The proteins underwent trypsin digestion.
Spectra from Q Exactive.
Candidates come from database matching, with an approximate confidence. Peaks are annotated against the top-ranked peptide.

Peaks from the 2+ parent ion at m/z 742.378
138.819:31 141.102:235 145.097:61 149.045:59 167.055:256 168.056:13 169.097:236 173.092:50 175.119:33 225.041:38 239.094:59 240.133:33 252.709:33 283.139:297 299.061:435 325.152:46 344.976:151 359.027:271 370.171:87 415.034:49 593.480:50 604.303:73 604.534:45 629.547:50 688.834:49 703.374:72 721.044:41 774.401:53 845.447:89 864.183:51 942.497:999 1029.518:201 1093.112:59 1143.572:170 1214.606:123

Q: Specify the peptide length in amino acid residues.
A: Length: 15 residues.

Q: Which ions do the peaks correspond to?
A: y1 = 175.119, y5 = 604.303, y6 = 703.374, y7 = 774.401, y8 = 845.447, y9 = 942.497, y10 = 1029.518, y11 = 1143.572, y12 = 1214.606, b2 = 173.092, a2 = 145.097, AP-CO internal = 141.102, AP internal = 169.097, APA internal = 240.133, PAN internal = 283.139, PANS internal = 370.171

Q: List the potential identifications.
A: {"TAPANSPAAVQATER": "very high"}

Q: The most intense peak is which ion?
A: m/z 942.497 corresponds to y9, i.e. the last 9 residues (PAAVQATER), charge 1+.

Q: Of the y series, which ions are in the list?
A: y1, y5, y6, y7, y8, y9, y10, y11 and y12.

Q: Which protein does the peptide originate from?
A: Uncharacterized protein (HMPREF9195_01499, A0AA87TEI0, Treponema medium), residues 313 to 327.